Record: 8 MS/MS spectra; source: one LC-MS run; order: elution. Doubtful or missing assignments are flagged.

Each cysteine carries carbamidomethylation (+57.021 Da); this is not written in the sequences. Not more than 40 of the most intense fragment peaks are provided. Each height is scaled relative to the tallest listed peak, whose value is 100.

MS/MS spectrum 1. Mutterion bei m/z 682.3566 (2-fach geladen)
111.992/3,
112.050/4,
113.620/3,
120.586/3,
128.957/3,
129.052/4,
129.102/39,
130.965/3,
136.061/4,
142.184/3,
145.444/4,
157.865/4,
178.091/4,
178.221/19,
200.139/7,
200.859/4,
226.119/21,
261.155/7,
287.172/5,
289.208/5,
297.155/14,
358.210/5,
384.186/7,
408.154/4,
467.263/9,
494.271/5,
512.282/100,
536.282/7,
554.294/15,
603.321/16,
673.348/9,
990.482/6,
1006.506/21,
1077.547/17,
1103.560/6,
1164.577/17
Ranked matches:
* AKSASSSEELINK: 0.90
Formula: C56H98N16O23
Calculated mass: 1362.6991 Da
Error: -0.3 ppm
Cleavages seen: 5 of 12
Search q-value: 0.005
Precursor neutral mass: 1362.699 Da
Termini: one end was not made by the enzyme
Explained peaks: 129.102: y1-H2O, 200.139: b2, 261.155: y2, 287.172: b3, 358.210: b4, 673.348: precursor-H2O 2+, 990.482: b10, 1006.506: y9, 1077.547: y10, 1103.560: b11, 1164.577: y11

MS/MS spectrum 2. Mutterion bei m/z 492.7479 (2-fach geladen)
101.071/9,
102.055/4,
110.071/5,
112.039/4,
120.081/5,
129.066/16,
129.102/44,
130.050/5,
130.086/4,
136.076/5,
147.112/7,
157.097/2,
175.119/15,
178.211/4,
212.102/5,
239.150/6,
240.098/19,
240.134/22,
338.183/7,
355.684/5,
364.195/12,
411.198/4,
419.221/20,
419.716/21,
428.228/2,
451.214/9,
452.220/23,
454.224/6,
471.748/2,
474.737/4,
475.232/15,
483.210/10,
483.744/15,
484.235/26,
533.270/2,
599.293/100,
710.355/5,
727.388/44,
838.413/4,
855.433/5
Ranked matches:
* (+42.01)-SQKFNYR: 0.90
Formula: C44H65N13O13
Calculated mass: 983.4825 Da
Error: -1.3 ppm
Cleavages seen: 6 of 6
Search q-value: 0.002
Precursor neutral mass: 983.481 Da
Explained peaks: 101.071: imm(Q), 102.055: a1, 120.081: imm(F), 130.050: b1, 136.076: imm(Y), 175.119: y1, 240.098: b2-H2O, 338.183: y2, 355.684: y5-NH3 2+, 364.195: y5 2+, 419.716: y6-NH3 2+, 428.228: y6 2+, 452.220: y3, 483.744: precursor-H2O 2+, 484.235: precursor-NH3 2+, 533.270: b4, 599.293: y4, 710.355: y5-NH3, 727.388: y5, 838.413: y6-NH3, 855.433: y6

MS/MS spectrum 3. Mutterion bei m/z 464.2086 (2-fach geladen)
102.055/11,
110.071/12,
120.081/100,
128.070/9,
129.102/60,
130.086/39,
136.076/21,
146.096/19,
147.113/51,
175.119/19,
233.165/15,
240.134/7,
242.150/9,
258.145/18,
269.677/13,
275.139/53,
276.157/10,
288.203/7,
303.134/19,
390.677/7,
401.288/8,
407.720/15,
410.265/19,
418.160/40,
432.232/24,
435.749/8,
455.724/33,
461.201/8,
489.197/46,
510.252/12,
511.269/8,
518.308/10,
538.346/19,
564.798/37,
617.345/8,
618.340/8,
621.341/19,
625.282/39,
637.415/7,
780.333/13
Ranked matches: unidentified
Precursor neutral mass: 926.403 Da

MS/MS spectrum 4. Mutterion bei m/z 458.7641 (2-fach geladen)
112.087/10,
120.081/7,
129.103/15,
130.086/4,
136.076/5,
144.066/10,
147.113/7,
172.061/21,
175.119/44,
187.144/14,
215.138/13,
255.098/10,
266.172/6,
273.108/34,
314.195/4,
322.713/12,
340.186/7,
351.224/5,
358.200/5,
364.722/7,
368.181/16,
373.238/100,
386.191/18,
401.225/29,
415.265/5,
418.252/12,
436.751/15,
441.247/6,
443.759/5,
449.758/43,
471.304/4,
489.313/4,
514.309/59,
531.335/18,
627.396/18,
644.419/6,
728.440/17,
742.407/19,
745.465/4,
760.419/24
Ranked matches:
* (+42.01)-ETLLSRR: 0.90
Formula: C38H69N13O13
Calculated mass: 915.5138 Da
Error: -0.1 ppm
Cleavages seen: 5 of 6
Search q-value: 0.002
Precursor neutral mass: 915.514 Da
Explained peaks: 112.087: imm(R-NH3), 144.066: a1, 172.061: b1, 175.119: y1, 187.144: int TL-CO, 215.138: int TL, 255.098: b2-H2O, 266.172: y4 2+, 273.108: b2, 314.195: y2-NH3, 322.713: y5 2+, 358.200: a3, 364.722: y6-NH3 2+, 368.181: b3-H2O, 373.238: y6 2+, 386.191: b3, 401.225: y3-NH3, 418.252: y3, 449.758: precursor-H2O 2+, 514.309: y4-NH3, 531.335: y4, 627.396: y5-NH3, 644.419: y5, 728.440: y6-NH3, 742.407: b6, 745.465: y6

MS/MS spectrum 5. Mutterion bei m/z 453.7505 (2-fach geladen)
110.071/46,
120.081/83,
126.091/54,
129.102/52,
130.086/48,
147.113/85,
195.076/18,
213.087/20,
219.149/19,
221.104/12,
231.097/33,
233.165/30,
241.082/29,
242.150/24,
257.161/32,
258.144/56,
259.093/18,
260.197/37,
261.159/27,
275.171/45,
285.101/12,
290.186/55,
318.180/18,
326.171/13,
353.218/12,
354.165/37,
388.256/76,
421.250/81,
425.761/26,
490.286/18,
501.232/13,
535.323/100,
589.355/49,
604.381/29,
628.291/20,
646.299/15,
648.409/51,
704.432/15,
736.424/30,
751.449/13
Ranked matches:
* EELFIQK: 0.90
Formula: C42H67N9O13
Calculated mass: 905.4858 Da
Error: +0.7 ppm
Cleavages seen: 5 of 6
Precursor neutral mass: 905.486 Da
Explained peaks: 120.081: imm(F), 129.102: y1-H2O, 130.086: y1-NH3, 147.113: y1, 231.097: a2, 233.165: int LF-CO, 241.082: b2-H2O, 242.150: int IQ, 257.161: y2-H2O, 258.144: y2-NH3, 259.093: b2, 261.159: int LF, 275.171: y2, 354.165: b3-H2O, 388.256: y3, 501.232: b4-H2O, 535.323: y4, 648.409: y5

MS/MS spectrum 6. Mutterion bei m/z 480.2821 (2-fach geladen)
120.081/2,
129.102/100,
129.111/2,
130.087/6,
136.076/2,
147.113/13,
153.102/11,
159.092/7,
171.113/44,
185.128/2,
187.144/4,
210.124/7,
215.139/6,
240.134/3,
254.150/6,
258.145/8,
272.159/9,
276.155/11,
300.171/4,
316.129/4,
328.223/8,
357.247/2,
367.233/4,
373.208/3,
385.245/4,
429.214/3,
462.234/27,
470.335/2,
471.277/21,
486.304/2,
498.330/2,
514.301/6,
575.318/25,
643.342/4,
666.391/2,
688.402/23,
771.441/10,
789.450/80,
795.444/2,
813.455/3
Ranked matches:
* (+42.01)-KTLLWEK: 0.90
Formula: C46H74N10O12
Calculated mass: 958.5488 Da
Error: +0.9 ppm
Cleavages seen: 6 of 6
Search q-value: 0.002
Precursor neutral mass: 958.550 Da
Explained peaks: 129.102: y1-H2O, 130.087: y1-NH3, 147.113: y1, 159.092: imm(W), 171.113: b1, 187.144: int TL-CO, 215.139: int TL, 254.150: b2-H2O, 258.145: y2-H2O, 272.159: b2, 276.155: y2, 300.171: int LW, 316.129: int WE, 328.223: int TLL, 357.247: a3, 367.233: b3-H2O, 385.245: b3, 429.214: int LWE, 462.234: y3, 470.335: a4, 471.277: precursor-H2O 2+, 498.330: b4, 514.301: int TLLW, 575.318: y4, 666.391: b5-H2O, 688.402: y5, 771.441: y6-H2O, 789.450: y6, 795.444: b6-H2O, 813.455: b6

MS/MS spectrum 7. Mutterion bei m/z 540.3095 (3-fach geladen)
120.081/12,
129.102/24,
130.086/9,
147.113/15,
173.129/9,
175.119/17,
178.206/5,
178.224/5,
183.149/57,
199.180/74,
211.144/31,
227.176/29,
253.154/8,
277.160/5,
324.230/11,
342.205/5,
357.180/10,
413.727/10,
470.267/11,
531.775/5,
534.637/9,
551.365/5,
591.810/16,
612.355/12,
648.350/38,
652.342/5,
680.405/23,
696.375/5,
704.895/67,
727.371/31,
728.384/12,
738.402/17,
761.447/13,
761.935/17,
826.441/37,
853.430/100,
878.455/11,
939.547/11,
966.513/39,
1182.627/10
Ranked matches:
* PIILNEIVDAHKEK: 0.99
Formula: C73H123N19O22
Calculated mass: 1617.9090 Da
Error: -1.4 ppm
Cleavages seen: 10 of 13
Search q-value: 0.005
Precursor neutral mass: 1617.907 Da
Explained peaks: 129.102: y1-H2O, 130.086: y1-NH3, 147.113: y1, 183.149: a2, 199.180: int II-CO, 211.144: b2, 227.176: int II, 324.230: b3, 342.205: int EIV, 357.180: int LNE, 413.727: y7 2+, 470.267: y8 2+, 534.637: precursor-NH3 3+, 551.365: b5, 591.810: y10 2+, 612.355: y5, 648.350: y11 2+, 680.405: b6, 696.375: y12-NH3 2+, 704.895: y12 2+, 727.371: y6, 728.384: b13-NH3 2+, 761.447: y13 2+, 826.441: y7, 1182.627: y10

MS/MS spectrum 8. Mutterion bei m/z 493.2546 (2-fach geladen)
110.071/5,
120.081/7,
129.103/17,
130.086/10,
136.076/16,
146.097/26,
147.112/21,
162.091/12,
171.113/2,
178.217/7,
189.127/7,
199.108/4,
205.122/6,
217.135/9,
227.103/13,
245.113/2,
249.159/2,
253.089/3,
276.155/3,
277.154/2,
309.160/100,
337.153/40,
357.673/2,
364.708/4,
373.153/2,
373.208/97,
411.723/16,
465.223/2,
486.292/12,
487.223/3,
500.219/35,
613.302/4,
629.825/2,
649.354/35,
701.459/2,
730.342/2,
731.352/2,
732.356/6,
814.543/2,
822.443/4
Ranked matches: not identified
Precursor neutral mass: 984.495 Da

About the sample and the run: Synthetic tryptic peptides representing human proteins were made in pools of about 1,000 peptides and measured by LC-MS/MS. Runs differ by peptide pool and by fragmentation method (HCD, CID, ETD, EThCD), to build a spectral library for deep-learning spectrum prediction. Sample details: run type: standard; material: synthetic tryptic peptide pool. Fragmentation was carried out by HCD, with Orbitrap Fusion ETD as the instrument. Material: synthetic peptides.